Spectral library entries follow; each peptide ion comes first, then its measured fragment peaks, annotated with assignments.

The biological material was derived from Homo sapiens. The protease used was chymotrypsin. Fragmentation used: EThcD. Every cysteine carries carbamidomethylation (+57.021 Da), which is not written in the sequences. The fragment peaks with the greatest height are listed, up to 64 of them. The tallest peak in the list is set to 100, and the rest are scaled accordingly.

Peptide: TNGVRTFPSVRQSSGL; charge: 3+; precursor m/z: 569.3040
173.09 5
178.32 11
182.08 4
341.22 19
357.21 4
457.18 5
545.32 17 c5
547.20 7
560.23 5
560.71 8
631.33 18 z6
646.36 23 c6
659.86 5 z12 2+
680.37 10
680.87 11 c12 2+
709.39 7 z13 2+
709.89 9 z13 2+ iso1
723.89 26
724.39 28 c13 2+
730.40 26 z7
738.40 4
745.91 4 y14 2+
746.41 5 y14 2+ iso1
767.91 6 c14 2+
794.92 7 z15 2+
796.42 22 c15 2+
817.43 9 z8
858.39 14
890.49 10 c8
956.39 8
973.42 21
973.51 5
974.51 18
976.33 7
977.52 26 c9
992.32 8
994.34 6
1010.41 15
1048.47 6
1061.55 16 z10
1064.55 6
1076.59 22 c10
1079.44 8
1080.44 21
1093.42 14
1094.40 89
1110.48 12
1111.43 14
1120.55 10
1121.43 10
1122.40 63
1136.57 5
1137.46 6
1137.57 27
1137.65 6
1138.42 52
1138.49 6
1139.42 100
1162.60 15 z11
1319.71 5 z12+H
1418.78 8 z13+H
1447.78 4 c13
1589.84 7 z15+H
1592.84 5
Estimated confidence: high